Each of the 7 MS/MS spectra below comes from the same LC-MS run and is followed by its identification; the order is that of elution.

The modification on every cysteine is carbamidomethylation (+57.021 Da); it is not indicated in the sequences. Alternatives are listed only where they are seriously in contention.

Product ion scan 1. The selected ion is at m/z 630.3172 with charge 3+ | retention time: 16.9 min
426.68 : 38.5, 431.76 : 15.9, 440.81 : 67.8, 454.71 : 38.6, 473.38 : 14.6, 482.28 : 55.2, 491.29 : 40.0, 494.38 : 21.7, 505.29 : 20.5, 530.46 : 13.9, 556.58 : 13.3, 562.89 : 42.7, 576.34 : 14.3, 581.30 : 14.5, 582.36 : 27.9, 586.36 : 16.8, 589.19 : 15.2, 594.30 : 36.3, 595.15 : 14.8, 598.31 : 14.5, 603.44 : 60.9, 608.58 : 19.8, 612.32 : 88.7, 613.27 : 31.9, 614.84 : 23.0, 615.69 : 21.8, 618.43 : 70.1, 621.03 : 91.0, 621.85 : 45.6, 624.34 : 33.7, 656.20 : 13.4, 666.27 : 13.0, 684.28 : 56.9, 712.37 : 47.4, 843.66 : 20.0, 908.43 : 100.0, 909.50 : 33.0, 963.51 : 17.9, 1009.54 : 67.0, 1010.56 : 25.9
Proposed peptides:
  GSHQHHPVTPVSTVYSR (90%)
What each peak is:
908.43 y(8)+
440.81 b(8)++
1009.54 y(9)+
603.44 y(11)++
684.28 b(6)+
712.37 y(6)+
491.29 b(9)++
454.71 y(8)++
909.50 y(8)+ M+1
582.36 y(15)+++
1010.56 y(9)+ M+1
505.29 y(9)++
963.51 b(9)-H2O+
431.76 b(8)-H2O++
589.19 b(11)++
666.27 b(6)-H2O+

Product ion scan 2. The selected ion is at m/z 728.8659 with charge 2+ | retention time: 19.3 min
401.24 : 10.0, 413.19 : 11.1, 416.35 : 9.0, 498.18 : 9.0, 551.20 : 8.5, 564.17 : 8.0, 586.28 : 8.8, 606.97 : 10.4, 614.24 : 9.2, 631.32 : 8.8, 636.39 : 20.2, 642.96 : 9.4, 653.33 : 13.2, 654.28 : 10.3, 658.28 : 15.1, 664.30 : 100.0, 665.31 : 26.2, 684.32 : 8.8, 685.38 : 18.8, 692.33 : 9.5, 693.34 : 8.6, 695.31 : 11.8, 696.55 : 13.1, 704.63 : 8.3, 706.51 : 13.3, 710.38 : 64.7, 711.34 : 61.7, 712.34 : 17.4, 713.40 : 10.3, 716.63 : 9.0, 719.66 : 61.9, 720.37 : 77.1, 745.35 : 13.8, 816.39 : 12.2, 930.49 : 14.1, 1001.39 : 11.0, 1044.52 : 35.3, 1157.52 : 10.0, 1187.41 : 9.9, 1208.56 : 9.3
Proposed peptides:
  NANINNANNTALGR (99%)
What each peak is:
719.66 precursor-H2O++
1044.52 y(10)+
636.39 y(12)++
930.49 y(9)+
745.35 y(7)+
816.39 y(8)+
695.31 b(7)-NH3+
413.19 b(4)+
1157.52 y(11)+
1208.56 b(12)-NH3+
416.35 y(4)+
631.32 y(6)+
684.32 a(7)+

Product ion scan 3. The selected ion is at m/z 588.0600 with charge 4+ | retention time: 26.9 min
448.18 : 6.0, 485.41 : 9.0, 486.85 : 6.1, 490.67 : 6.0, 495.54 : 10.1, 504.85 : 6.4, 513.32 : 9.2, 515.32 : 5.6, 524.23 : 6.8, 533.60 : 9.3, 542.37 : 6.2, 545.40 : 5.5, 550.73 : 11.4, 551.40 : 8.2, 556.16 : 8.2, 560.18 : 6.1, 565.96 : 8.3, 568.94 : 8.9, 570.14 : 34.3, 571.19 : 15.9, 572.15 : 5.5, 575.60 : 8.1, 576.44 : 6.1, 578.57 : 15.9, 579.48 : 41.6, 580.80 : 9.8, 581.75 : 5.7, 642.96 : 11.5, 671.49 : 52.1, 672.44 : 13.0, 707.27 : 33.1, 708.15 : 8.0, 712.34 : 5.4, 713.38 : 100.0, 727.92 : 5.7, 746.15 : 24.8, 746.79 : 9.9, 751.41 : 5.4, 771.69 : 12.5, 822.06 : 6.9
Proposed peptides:
  IVEEHVTSLGLAQNPENQSRK (99%)
What each peak is:
713.38 y(19)+++
671.49 y(12)++
707.27 b(6)+
771.69 y(14)++
642.96 y(11)++
550.73 y(9)++
746.79 b(14)++
533.60 b(10)++
708.15 b(6)+ M+1
822.06 y(15)++
504.85 b(9)++
486.85 y(8)++
727.92 y(13)++

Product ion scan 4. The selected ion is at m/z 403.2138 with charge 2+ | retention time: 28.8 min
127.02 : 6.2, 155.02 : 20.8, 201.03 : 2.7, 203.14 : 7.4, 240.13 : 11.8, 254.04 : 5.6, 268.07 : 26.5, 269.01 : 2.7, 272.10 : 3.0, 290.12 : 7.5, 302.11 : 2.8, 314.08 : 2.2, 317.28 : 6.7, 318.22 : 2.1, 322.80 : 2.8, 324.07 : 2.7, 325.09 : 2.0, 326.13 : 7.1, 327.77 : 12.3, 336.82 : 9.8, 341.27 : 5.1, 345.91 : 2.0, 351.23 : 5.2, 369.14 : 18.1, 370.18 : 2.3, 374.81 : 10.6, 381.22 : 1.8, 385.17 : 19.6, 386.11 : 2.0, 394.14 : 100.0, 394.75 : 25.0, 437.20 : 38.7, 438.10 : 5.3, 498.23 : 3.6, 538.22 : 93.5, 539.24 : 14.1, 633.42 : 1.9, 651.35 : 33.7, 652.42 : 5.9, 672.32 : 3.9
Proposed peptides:
  GPLTFRD (99%)
What each peak is:
394.14 precursor-H2O++
538.22 y(4)+
437.20 y(3)+
651.35 y(5)+
268.07 b(3)+
155.02 b(2)+
369.14 b(4)+
539.24 y(4)+ M+1
327.77 b(6)-H2O++
240.13 a(3)+
374.81 y(6)++
336.82 b(6)++
290.12 y(2)+
326.13 y(5)++
127.02 a(2)+
652.42 y(5)+ M+1
438.10 y(3)+ M+1
351.23 b(4)-H2O+
672.32 b(6)+
498.23 b(5)-H2O+
272.10 y(2)-H2O+
370.18 b(4)+ M+1

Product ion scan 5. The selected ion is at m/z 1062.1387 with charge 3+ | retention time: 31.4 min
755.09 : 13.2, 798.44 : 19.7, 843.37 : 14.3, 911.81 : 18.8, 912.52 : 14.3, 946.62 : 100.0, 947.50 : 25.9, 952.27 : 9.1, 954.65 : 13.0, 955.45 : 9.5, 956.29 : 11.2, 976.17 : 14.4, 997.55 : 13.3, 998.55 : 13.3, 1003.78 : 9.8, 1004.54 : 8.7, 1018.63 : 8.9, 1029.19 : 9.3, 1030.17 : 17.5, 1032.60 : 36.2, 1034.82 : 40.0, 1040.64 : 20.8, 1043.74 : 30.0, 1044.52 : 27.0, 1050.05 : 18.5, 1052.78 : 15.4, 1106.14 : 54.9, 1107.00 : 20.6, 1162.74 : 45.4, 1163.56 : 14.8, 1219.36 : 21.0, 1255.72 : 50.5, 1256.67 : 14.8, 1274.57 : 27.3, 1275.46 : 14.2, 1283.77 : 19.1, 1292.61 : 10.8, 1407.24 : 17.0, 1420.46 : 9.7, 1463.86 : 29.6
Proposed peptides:
  QESSGEEIIM(ox)GDPAQSPESKDSTEMSLER picked at isotope +1 (90%)
What each peak is:
946.62 y(17)++
1106.14 y(20)++
1162.74 y(21)++
1032.60 y(19)++
1463.86 y(27)++
1274.57 b(12)-H2O+ or y(23)-H2O++
1219.36 y(22)++
798.44 y(14)++
1283.77 y(23)++
1050.05 b(20)-H2O++
843.37 b(8)-NH3+
755.09 y(13)++
1292.61 b(12)+
1420.46 y(26)++
952.27 y(8)+

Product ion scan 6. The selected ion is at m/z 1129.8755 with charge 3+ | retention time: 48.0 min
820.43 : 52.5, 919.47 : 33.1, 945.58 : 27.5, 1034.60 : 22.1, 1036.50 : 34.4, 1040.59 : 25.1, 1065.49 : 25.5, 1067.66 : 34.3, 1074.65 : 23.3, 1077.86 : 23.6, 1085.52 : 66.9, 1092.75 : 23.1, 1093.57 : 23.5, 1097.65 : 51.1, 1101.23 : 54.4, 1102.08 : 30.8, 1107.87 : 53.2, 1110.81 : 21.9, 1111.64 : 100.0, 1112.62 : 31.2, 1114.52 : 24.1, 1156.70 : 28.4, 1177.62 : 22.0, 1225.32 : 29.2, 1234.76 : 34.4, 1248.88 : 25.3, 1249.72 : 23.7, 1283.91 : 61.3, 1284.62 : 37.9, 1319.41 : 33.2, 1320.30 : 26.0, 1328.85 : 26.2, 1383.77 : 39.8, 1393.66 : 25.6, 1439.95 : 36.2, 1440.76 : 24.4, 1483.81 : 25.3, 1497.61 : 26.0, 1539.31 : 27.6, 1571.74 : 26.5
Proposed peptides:
  THLYFLHYEYEPAADSTDVTLVAQLSMDR picked at isotope +2 (90%)
What each peak is:
1283.91 b(22)++
820.43 y(7)+
1439.95 b(25)++
1319.41 b(23)++
919.47 y(8)+
1225.32 b(21)-H2O++
945.58 y(18)++
1077.86 b(18)++
1177.62 b(20)++

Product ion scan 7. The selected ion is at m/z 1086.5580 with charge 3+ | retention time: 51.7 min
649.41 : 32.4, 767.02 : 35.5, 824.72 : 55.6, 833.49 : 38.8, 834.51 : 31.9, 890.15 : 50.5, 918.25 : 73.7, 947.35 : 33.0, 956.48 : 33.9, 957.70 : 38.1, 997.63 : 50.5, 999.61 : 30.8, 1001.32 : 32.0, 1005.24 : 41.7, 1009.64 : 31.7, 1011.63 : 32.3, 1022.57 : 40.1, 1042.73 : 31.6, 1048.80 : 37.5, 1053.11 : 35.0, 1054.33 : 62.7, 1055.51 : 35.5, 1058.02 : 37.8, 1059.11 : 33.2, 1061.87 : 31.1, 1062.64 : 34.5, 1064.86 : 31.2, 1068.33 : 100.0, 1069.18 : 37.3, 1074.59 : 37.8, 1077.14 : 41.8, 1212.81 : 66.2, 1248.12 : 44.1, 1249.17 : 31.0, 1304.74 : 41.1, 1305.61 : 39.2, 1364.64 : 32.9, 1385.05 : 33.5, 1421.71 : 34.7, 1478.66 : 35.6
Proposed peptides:
  HLLHLPGLGAPVEVVDMGGTEDWALCQTLK picked at isotope +1 (90%)
What each peak is:
1212.81 b(23)++
824.72 b(16)++
997.63 b(20)++
890.15 b(17)++
1248.12 b(24)++
1304.74 b(25)++
833.49 y(7)+
1478.66 y(13)+
767.02 b(15)++
1421.71 y(12)+
1385.05 b(26)++
947.35 b(19)++
1364.64 y(11)+
649.41 y(5)+
1009.64 b(10)+

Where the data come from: Conditions of this sample: run type: standard; material: synthetic tryptic peptide pool. The measurements used Orbitrap Fusion ETD as the mass spectrometer and CID for fragmentation. Expect fragment mass errors of up to 0.5 m/z. No biological sample was used; the peptides were synthesised.